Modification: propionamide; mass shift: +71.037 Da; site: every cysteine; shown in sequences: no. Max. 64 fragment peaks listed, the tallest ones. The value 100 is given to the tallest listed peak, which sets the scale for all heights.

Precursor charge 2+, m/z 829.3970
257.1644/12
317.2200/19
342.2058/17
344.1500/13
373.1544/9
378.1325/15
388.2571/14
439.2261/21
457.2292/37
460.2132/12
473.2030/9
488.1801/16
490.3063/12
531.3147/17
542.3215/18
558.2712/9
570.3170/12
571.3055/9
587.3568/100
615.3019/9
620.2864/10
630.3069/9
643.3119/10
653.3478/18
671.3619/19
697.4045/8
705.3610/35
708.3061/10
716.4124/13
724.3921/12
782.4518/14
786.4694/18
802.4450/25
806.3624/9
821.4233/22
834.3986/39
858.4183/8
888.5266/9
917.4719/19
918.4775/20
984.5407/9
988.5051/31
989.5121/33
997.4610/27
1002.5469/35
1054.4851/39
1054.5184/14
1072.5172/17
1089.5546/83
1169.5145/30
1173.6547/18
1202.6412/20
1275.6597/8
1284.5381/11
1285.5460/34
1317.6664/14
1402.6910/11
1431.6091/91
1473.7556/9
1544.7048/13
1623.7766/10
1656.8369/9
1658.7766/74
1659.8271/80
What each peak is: 317.2200 y3 +LGK | 531.3147 y5 +DV | 705.3610 y6 +C | 834.3986 y7 +E | 997.4610 y8 +Y | 1054.4851 y9 +G | 1169.5145 y10 +D | 1284.5381 y11 +D | 1431.6091 y12 +F | 1544.7048 y13 +L | 643.3119 b6-H2O | 806.3624 b7-H2O | 378.1325 int FDD
Candidate sequences:
  LLFDDGYECDVLGK	0.99
Formula: C74H112N16O25S; Calculated monoisotopic mass: 1656.7705 Da; Matched intensity: 25%; Bond coverage: 10 of 13; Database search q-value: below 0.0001; Protein match: TP53-binding protein 1 (TP53BP1, Q12888); Species: Homo sapiens

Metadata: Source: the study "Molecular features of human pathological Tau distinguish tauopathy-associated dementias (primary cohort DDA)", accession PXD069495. Species sampled: Homo sapiens. Sample details: material: cerebral cortex; clinical group: chronic traumatic encephalopathy; extract: sarkosyl-insoluble fraction. Digestion enzyme: trypsin. Instrument used: timsTOF Pro.